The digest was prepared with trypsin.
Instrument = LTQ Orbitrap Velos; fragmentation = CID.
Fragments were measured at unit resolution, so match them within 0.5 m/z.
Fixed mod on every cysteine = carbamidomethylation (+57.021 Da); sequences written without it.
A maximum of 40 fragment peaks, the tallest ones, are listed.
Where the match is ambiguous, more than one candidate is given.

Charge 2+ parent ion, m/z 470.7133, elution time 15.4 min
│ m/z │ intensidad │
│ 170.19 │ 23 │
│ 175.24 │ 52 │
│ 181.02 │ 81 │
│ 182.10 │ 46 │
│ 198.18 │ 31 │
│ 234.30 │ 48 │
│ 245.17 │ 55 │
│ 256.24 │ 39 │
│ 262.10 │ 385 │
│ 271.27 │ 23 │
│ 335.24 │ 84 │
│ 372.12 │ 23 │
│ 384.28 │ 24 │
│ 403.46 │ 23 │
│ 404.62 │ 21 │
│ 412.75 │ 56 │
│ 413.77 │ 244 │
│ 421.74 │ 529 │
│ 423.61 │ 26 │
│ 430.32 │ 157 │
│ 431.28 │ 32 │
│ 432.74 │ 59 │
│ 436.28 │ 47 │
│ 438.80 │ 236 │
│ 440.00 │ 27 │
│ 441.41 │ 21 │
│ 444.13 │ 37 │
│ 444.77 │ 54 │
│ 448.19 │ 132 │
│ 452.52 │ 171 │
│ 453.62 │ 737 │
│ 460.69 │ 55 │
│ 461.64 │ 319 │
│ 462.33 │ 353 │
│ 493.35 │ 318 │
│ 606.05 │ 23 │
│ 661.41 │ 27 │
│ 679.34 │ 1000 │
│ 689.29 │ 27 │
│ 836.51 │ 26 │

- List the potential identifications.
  {"NM(+15.99)WGTTSK": "99%"}

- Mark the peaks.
  335.24 -> y3, 436.28 -> y4, 493.35 -> y5, 679.34 -> y6, 413.77 -> y7++, 262.10 -> b2, 448.19 -> b3, 661.41 -> y6-H2O, 245.17 -> b2-NH3, 430.32 -> b3-H2O, 689.29 -> b6-H2O, 461.64 -> p-H2O++

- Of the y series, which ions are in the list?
  y3, y4, y5, y6 and y7.

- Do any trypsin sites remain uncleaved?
  None were missed.